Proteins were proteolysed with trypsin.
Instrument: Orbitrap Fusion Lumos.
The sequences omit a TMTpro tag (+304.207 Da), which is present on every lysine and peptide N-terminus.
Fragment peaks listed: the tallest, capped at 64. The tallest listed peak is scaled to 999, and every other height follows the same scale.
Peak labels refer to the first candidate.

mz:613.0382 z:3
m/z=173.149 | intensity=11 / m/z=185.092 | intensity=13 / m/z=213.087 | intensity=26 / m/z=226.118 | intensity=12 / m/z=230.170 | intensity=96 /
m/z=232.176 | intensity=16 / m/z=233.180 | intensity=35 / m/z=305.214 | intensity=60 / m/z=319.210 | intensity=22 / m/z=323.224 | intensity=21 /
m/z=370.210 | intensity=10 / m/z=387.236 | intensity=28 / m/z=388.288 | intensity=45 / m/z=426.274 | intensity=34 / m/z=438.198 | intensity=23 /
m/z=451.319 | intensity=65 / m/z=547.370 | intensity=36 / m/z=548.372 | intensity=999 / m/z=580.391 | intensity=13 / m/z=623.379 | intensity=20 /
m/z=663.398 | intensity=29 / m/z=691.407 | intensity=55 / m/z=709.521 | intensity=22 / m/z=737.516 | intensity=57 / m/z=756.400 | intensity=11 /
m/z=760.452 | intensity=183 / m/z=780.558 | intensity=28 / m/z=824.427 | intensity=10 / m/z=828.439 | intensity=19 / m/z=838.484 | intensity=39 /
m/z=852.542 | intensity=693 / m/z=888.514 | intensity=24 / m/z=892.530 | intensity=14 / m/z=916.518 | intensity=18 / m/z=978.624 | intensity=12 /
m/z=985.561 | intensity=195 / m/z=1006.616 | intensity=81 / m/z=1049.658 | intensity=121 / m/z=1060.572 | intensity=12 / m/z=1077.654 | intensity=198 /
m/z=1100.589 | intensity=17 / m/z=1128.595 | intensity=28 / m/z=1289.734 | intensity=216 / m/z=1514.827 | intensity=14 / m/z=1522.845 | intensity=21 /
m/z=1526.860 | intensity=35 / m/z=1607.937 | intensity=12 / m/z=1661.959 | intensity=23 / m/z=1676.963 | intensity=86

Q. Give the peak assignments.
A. 451.319 [y1] | 548.372 [y2] | 663.398 [y3] | 760.452 [y4] | 888.514 [y6] | 985.561 [y7] | 1100.589 [y8] | 737.516 [b1] | 852.542 [b2] | 1006.616 [b4] | 1077.654 [b5] | 1289.734 [b7] | 709.521 [a1] | 978.624 [a4] | 1049.658 [a5] | 185.092 [internal DP-CO] | 213.087 [internal DP] | 226.118 [internal PGA] | 438.198 [internal PGAPD] | 305.214 [cleaved tag]

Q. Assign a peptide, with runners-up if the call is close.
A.
1. KDPGAPDPK | 99%

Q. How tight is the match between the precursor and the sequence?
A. A theoretical m/z of 613.0382 puts the error at 0.0 ppm.